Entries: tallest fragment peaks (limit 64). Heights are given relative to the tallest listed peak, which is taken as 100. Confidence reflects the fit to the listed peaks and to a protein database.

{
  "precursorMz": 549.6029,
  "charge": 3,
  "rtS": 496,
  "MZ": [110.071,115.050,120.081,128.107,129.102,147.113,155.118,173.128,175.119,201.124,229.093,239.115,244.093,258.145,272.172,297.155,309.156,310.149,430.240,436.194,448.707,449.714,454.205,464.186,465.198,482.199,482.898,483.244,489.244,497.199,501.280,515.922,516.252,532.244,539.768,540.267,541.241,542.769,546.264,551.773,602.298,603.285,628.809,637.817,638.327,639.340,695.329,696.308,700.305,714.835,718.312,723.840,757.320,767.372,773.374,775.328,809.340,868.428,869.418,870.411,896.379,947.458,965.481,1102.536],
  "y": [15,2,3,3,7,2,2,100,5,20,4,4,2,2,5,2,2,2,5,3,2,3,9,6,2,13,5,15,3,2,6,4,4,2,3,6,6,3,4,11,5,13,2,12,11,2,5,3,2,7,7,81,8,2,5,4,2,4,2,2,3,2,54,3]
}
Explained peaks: a2+ = 173.128; y14++ = 723.840; y9+ = 965.481; b2+ = 201.124; immonium H = 110.071; y9++ = 483.244; y12++ = 637.817; y10++ = 551.773; y14-H2O++ = 714.835; y5+ = 501.280; y1+ = 175.119; y4+ = 430.240; y14+++ = 482.898; y2+ = 272.172; y13++ = 695.329; y11++ = 602.298; y15++ = 773.374; y8+ = 868.428; y15+++ 13C = 516.252; y15+++ = 515.922; int. TH = 239.115; y10-H2O++ = 542.769; y10+ = 1102.536; b3+ = 258.145; y7+ = 767.372; y12-H2O++ = 628.809; int. GDA = 244.093; int. ATH = 310.149
Top hit: TVGDATHPTEHASAPR
Assignment confidence: confident, 99%
Mods: none | Formula: C68H107N23O25 | Theoretical neutral mass: 1645.7808 Da | Precursor mass error: +3.7 ppm | Share of listed intensity explained: 72% | Bond coverage: 13 of 15 | Protein's organism: Mus musculus | Neutral mass: 1645.787 Da | Order taken from the database: E10-H11, S13-A14

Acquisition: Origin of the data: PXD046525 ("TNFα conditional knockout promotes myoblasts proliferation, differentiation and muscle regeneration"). The material is from Mus musculus. The sample: material: primary myoblasts; genotype: floxed control (Tnf flox); time: 2 days differentiation; extract: cytoplasmic protein fraction. The proteins underwent trypsin digestion. MS instrument: Orbitrap Exploris 480 | fragmentation: HCD.